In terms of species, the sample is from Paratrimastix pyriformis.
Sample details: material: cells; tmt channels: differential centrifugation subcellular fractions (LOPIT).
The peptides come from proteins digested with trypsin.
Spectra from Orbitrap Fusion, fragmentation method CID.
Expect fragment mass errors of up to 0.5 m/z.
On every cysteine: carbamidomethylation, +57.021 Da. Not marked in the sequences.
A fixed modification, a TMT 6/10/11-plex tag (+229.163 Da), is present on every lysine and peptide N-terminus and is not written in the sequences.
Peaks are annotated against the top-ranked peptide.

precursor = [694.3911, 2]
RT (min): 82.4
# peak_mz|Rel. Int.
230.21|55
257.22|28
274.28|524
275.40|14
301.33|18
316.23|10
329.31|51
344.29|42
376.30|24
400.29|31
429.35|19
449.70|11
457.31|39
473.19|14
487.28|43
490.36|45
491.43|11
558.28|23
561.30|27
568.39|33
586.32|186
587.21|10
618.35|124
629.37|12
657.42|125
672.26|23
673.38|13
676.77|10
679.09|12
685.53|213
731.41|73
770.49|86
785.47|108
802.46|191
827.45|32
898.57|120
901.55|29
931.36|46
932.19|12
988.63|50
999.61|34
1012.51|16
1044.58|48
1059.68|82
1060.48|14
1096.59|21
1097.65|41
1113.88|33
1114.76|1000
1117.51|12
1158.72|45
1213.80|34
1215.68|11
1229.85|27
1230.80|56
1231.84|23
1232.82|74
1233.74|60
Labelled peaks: y2 +VR at 274.28, y4 +TD at 490.36, y6 +QI at 731.41, y7 +A at 802.46, y9 +LE at 1044.58, b1 +N at 344.29, b2 +L at 457.31, b4 +EA at 657.42, b5 +Q at 785.47, b6 +I at 898.57, b7 +T at 999.61, b8 +D at 1114.76, b9 +V at 1213.80, y2-17 at 257.22, b3-18 at 568.39, b8-18 at 1096.59, b8-17 at 1097.65, a1 at 316.23, a2 at 429.35, a3 at 558.28, b3 or y5-17 at 586.32, precursor-18^2 at 685.53, y4 13C at 491.43
Candidate: NLEAQITDVR
Est. probability: 98%
Mods: only the fixed ones
Formula: C56[13C]4H103N16[15N]O20
Calculated mass: 1386.7670 Da
Bonds covered: 9 of 9
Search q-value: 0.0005
Species: Homo sapiens
Peptide ends: one end was not made by the enzyme